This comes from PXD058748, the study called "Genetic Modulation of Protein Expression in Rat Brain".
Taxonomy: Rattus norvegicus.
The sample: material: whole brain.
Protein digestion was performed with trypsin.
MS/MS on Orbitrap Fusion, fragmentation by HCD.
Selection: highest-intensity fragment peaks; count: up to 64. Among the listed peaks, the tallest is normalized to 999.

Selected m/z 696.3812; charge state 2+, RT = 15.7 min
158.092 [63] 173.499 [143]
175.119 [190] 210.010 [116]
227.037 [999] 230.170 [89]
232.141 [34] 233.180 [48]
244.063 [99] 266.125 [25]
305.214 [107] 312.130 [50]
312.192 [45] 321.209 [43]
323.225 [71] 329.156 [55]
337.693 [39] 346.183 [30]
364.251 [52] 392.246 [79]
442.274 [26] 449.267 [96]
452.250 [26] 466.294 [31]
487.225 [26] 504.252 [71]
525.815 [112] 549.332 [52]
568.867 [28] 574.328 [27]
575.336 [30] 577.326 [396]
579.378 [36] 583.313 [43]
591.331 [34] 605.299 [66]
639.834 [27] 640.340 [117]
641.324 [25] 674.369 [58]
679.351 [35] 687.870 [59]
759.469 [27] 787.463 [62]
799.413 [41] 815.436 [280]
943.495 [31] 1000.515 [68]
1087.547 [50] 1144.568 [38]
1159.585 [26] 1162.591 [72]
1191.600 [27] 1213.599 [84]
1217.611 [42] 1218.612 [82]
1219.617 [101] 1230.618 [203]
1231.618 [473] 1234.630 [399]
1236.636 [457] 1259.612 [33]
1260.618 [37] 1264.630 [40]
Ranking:
  (tmtpro)-SGQPLTGTNGR (confident)
Modifications: a TMTpro tag on the N-terminus
Molecular formula: C51[13C]7H99N17[15N]2O20
Monoisotopic mass: 1390.7489 Da
Precursor error: -0.8 ppm
Explained intensity: 29%
Neutral mass: 1390.748 Da
Residues whose order the peaks leave open: P4-L5, G7-T8
Peak assignments:
158.092 [63](y1-NH3) 173.499 [143](?)
175.119 [190](y1) 210.010 [116](?)
227.037 [999](?) 230.170 [89](?)
232.141 [34](y2) 233.180 [48](?)
244.063 [99](?) 266.125 [25](?)
305.214 [107](whole tag) 312.130 [50](?)
312.192 [45](internal-PLT) 321.209 [43](?)
323.225 [71](?) 329.156 [55](y3-NH3)
337.693 [39](?) 346.183 [30](y3)
364.251 [52](a1) 392.246 [79](b1)
442.274 [26](?) 449.267 [96](b2)
452.250 [26](?) 466.294 [31](?)
487.225 [26](y5-NH3) 504.252 [71](y5)
525.815 [112](?) 549.332 [52](a3)
568.867 [28](?) 574.328 [27](?)
575.336 [30](?) 577.326 [396](b3)
579.378 [36](?) 583.313 [43](?)
591.331 [34](?) 605.299 [66](y6)
639.834 [27](?) 640.340 [117](?)
641.324 [25](?) 674.369 [58](?)
679.351 [35](?) 687.870 [59](p-NH3^2)
759.469 [27](a5) 787.463 [62](b5)
799.413 [41](?) 815.436 [280](y8)
943.495 [31](y9) 1000.515 [68](y10)
1087.547 [50](?) 1144.568 [38](?)
1159.585 [26](?) 1162.591 [72](?)
1191.600 [27](?) 1213.599 [84](?)
1217.611 [42](?) 1218.612 [82](?)
1219.617 [101](?) 1230.618 [203](?)
1231.618 [473](?) 1234.630 [399](?)
1236.636 [457](?) 1259.612 [33](?)
1260.618 [37](?) 1264.630 [40](?)